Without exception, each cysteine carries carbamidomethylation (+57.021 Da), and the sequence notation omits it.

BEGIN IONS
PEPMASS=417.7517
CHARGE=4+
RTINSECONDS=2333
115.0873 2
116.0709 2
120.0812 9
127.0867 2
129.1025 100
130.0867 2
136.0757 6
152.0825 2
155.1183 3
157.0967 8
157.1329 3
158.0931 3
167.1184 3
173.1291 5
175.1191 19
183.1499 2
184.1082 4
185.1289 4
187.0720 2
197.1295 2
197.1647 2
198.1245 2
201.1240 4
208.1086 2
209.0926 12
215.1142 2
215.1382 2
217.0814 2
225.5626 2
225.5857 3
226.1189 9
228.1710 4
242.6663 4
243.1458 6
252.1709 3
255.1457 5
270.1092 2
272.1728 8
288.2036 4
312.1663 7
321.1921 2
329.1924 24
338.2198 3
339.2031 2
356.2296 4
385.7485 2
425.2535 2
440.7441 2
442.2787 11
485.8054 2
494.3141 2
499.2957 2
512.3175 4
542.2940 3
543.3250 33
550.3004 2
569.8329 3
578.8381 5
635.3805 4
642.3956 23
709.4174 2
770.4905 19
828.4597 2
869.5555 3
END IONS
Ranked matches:
- GVNKLADTVKVTIGPR (very high)
Mods: none; Molecular formula: C73H130N22O22; Error: +2.8 ppm; Cleavages seen: 12 of 15; Neutral mass: 1666.978 Da
What each peak is: 129.1025: a2; 543.3250: y5; 329.1924: y3; 642.3956: y6; 175.1191: y1; 770.4905: y7; 442.2787: y4; 272.1728: y2; 157.0967: b2; 312.1663: y3-NH3; 243.1458: a3; 173.1291: int(TV-CO); 578.8381: y11^2; 255.1457: y2-NH3; 512.3175: b5; 635.3805: y12^2; 228.1710: int(VK); 356.2296: int(NKL); 201.1240: int(TV); 185.1289: int(LA); 158.0931: y1-NH3; 869.5555: y8; 569.8329: y11-H2O^2; 157.1329: int(LA-CO); 385.7485: y7^2; 217.0814: int(DT); 485.8054: y9^2; 197.1295: int(TI-H2O); 425.2535: y4-NH3; 187.0720: int(AD); 440.7441: b9-H2O^2; 215.1382: int(TI); 494.3141: b5-H2O

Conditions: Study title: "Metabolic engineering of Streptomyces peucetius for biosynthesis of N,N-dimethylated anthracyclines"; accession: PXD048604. Sample origin: Streptomyces peucetius subsp. caesius. The peptides come from proteins digested with trypsin. Instrument = Q Exactive HF; fragmentation = HCD.